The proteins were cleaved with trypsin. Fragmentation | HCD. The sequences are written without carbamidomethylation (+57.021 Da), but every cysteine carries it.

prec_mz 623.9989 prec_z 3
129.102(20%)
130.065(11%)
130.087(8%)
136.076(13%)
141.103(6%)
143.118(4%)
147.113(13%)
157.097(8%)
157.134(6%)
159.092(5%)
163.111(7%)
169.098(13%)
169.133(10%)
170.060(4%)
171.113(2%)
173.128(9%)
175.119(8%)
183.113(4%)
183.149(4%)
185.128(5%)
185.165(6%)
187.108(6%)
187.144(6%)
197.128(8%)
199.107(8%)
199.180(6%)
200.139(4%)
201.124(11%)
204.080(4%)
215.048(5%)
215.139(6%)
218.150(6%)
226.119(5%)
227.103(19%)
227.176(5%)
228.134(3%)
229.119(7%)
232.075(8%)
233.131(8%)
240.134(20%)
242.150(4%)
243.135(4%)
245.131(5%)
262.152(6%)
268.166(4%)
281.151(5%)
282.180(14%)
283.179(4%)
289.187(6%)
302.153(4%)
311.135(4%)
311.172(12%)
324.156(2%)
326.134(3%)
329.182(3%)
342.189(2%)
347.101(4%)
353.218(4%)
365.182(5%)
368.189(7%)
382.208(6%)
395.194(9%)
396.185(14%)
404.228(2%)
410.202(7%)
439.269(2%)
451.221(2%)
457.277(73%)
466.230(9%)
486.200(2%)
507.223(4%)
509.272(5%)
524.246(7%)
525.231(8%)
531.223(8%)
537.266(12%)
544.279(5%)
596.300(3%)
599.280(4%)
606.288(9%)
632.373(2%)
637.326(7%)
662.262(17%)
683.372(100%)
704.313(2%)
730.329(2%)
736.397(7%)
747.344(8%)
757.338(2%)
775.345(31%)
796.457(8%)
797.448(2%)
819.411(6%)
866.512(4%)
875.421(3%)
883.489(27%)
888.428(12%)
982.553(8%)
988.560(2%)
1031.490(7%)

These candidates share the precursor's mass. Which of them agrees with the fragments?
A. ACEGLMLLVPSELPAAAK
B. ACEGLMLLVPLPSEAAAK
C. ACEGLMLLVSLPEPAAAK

Pick C, ACEGLMLLVSLPEPAAAK. Matched b and y ions stand at 11 for A, 10 for B and 14 for C.

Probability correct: 99%
Assignments: [(683.372, "y7"), (457.277, "y5"), (775.345, "b7"), (883.489, "y9"), (129.102, "y1-H2O"), (240.134, "internal-PAA"), (662.262, "b6"), (147.113, "y1"), (311.172, "internal-PAAA"), (537.266, "internal-PEPAAA"), (888.428, "b8"), (201.124, "y2-NH3"), (466.230, "internal-PEPAA"), (395.194, "internal-PEPA"), (232.075, "b2"), (982.553, "y10"), (796.457, "y8"), (531.223, "b5"), (130.087, "y1-NH3"), (218.150, "y2"), (289.187, "y3"), (302.153, "internal-GLM"), (204.080, "a2"), (347.101, "internal-CEG"), (200.139, "y2-H2O"), (324.156, "internal-PEP"), (757.338, "b7-H2O"), (342.189, "y7++")]